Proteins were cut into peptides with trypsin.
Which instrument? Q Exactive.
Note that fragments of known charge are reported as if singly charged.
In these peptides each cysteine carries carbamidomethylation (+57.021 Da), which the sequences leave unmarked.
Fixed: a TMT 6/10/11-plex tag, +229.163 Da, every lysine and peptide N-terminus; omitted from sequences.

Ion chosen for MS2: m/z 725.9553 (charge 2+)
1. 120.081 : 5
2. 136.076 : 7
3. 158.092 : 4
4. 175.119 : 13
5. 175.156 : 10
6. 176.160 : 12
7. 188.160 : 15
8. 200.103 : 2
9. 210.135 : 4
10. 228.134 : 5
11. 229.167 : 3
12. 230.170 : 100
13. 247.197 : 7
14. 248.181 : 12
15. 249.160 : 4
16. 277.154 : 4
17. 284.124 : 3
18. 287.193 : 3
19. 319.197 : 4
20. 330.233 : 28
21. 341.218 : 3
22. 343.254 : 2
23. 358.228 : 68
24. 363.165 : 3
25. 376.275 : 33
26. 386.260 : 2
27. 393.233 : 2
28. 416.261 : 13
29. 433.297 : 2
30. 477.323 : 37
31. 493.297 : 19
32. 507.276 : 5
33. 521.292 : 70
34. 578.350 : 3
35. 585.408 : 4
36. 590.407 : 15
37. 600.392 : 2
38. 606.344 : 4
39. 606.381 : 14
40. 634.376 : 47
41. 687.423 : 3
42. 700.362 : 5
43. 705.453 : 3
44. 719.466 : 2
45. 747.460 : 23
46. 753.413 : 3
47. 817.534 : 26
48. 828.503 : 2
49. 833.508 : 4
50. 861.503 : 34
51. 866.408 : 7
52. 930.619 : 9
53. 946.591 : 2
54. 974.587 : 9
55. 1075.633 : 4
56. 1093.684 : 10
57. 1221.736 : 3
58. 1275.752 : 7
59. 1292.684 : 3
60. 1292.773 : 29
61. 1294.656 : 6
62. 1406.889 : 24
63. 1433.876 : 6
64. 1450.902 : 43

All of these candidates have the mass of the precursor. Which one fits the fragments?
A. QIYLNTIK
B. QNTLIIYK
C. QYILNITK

C, QYILNITK. Matches among the b and y ions: 9 for A, 4 for B and 13 for C.

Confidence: 0.99
Peak labels:
- 136.076: immonium Y
- 228.134: int. LN
- 230.170: intact tag
- 249.160: int. YI-28
- 277.154: int. YI
- 330.233: a1
- 341.218: int. ILN
- 358.228: b1
- 376.275: y1
- 477.323: y2
- 493.297: a2
- 521.292: b2
- 590.407: y3
- 606.381: a3
- 634.376: b3
- 687.423: y4-17
- 719.466: a4
- 747.460: b4
- 817.534: y5
- 833.508: a5
- 861.503: b5
- 930.619: y6
- 946.591: a6
- 974.587: b6
- 1075.633: b7
- 1093.684: y7
- 1450.902: precursor